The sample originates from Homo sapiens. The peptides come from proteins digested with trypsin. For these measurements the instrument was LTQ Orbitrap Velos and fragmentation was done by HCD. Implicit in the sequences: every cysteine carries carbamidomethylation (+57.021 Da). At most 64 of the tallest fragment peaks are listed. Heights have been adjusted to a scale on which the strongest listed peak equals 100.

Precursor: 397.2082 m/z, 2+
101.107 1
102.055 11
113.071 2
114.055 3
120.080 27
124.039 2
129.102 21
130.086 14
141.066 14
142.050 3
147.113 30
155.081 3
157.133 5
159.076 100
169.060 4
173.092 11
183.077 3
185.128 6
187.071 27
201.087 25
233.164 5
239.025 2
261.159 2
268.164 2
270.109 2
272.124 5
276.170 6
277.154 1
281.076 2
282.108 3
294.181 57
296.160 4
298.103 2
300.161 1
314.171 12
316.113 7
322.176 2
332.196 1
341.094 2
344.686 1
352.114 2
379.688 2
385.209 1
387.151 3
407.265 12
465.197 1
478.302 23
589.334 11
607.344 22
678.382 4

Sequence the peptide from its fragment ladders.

From precursor m/z 397.2082 and charge 2+, the neutral mass comes to 792.402 Da.

Series: y; read from: C-terminus; start: water plus a proton (19.018):
y1 147.113: +128.095 = K
y2 294.181: +147.068 = F
y3 407.265: +113.084 = L/I
y4 478.302: +71.037 = A
y5 607.344: +129.042 = E
y6 678.382: +71.038 = A
Difference between MH+ and the last y ion: 115.03 = D

b ladder, starting at 1.007 for a proton, read from the N-terminus:
b? 187.071: +186.064 = a mass that would fit W, or A + D, or E + G
b? 316.113: +129.042 = E
b? 387.151: +71.038 = A
From the final b ion to the whole peptide (MH+ minus water): 388.25 = a gap (residues unknown)

For the matched peptide, DAEALFK, the calculated mass is 792.402 Da. The ladders do not distinguish L from I.

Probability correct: 99%
Peaks accounted for: 101.107 = imm K | 102.055 = imm E | 120.080 = imm F | 129.102 = y1-H2O | 130.086 = y1-NH3 | 147.113 = y1 | 157.133 = internal-AL-CO | 159.076 = a2 | 169.060 = b2-H2O | 173.092 = internal-AE-CO | 183.077 = internal-AE-H2O | 185.128 = internal-AL | 187.071 = b2 | 201.087 = internal-AE | 233.164 = internal-LF-CO | 261.159 = internal-LF | 272.124 = internal-AEA | 276.170 = y2-H2O | 277.154 = y2-NH3 | 294.181 = y2 | 296.160 = internal-EAL-H2O | 298.103 = b3-H2O | 314.171 = internal-EAL | 316.113 = b3 | 332.196 = internal-ALF | 385.209 = internal-AEAL | 387.151 = b4 | 407.265 = y3 | 478.302 = y4 | 589.334 = y5-H2O | 607.344 = y5 | 678.382 = y6